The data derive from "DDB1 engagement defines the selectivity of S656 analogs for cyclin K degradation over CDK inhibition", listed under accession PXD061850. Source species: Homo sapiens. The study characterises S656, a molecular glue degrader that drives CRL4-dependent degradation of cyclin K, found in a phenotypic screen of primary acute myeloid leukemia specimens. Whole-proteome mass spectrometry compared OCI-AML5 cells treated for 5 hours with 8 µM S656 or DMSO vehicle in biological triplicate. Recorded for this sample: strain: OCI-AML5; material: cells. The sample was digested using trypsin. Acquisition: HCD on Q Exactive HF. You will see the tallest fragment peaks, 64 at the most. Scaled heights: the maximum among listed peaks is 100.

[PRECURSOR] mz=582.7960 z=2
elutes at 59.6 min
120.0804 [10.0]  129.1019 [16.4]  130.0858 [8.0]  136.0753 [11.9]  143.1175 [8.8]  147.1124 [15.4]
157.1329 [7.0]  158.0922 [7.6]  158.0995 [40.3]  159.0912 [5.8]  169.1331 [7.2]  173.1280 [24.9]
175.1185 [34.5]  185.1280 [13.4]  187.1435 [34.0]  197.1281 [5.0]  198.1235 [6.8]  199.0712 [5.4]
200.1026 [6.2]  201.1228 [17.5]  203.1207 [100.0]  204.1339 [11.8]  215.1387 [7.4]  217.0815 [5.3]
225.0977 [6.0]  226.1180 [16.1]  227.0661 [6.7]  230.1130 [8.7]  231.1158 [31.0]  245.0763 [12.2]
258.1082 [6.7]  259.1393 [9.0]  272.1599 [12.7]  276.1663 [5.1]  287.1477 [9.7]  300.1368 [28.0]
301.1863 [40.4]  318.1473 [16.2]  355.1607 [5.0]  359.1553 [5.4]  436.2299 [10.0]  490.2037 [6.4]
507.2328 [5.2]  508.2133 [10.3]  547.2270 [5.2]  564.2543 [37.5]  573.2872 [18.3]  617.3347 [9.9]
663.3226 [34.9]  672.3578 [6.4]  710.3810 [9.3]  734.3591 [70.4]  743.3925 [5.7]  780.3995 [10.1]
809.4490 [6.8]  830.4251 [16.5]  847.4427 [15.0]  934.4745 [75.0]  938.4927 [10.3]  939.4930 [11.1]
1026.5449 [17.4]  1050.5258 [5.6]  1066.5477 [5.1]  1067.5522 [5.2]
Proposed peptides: {"MVSIAVGC[Carbamidomethyl]ATR": "very high"}
Mods: carbamidomethylation on C8 | Molecular formula: C47H85N15O15S2 | Backbone bonds with an ion: 8 of 10 | Protein match: Transketolase (TKT, P29401) | Residues: 369-379 | Species: Homo sapiens | Observed mass: 1163.577 Da | Peptide ends: one end was not made by the enzyme | Order not shown by the fragments: M1-V2, C8-A9
Fragment annotation: 157.13: internal IA-CO | 158.09: y1-NH3+ | 173.13: internal SI-CO | 175.12: y1+ | 185.13: internal IA | 201.12: internal SI | 203.12: a2+ | 231.12: b2+ | 259.14: y2-NH3+ | 272.16: internal SIA | 276.17: y2+ | 300.14: b3-H2O+ | 318.15: b3+ | 490.20: y4-NH3+ | 507.23: y4+ | 547.23: y5-NH3+ | 564.25: y5+ | 663.32: y6+ | 734.36: y7+ | 847.44: y8+ | 934.47: y9+